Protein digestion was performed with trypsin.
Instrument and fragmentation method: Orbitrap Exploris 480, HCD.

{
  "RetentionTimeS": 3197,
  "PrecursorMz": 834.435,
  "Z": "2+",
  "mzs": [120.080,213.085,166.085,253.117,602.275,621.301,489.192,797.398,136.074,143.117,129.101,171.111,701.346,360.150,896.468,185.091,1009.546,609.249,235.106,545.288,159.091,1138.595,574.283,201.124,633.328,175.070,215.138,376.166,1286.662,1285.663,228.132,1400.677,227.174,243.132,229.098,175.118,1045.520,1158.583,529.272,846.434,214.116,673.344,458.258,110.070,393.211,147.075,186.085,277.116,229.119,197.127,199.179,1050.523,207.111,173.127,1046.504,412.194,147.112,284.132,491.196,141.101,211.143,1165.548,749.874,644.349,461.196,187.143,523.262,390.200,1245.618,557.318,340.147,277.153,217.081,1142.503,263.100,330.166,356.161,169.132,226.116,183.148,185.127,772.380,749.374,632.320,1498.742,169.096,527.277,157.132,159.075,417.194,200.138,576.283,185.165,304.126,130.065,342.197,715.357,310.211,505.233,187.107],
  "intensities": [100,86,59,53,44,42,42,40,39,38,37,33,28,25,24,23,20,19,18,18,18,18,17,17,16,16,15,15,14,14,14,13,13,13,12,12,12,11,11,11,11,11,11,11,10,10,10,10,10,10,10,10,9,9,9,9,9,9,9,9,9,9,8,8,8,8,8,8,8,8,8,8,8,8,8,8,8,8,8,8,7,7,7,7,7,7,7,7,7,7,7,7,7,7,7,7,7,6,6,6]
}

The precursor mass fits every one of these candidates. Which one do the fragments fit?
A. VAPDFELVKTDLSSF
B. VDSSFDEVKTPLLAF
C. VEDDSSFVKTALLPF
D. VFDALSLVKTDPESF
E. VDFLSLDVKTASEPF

Answer: A
Ion matches (b and y): 12 for A, 1 for B, 2 for C, 4 for D and 2 for E.

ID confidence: very high
Peaks accounted for: imm F = 120.08 | y1 = 166.09 | y2 = 253.12 | int PDFEL = 602.28 | int PDFE = 489.19 | y7 = 797.40 | a2 = 143.12 | b2 = 171.11 | int PDFELV = 701.35 | int PDF = 360.15 | y8 = 896.47 | y9 = 1009.55 | y2-H2O = 235.11 | y10 = 1138.60 | y11 13C = 1286.66 | y11 = 1285.66 | y12 = 1400.68 | int KTDL = 458.26 | y13++ 13C = 749.87 | y7-H2O++ = 390.20 | y3 = 340.15 | int TDL = 330.17 | b7 = 772.38 | y13++ = 749.37 | int TDLS = 417.19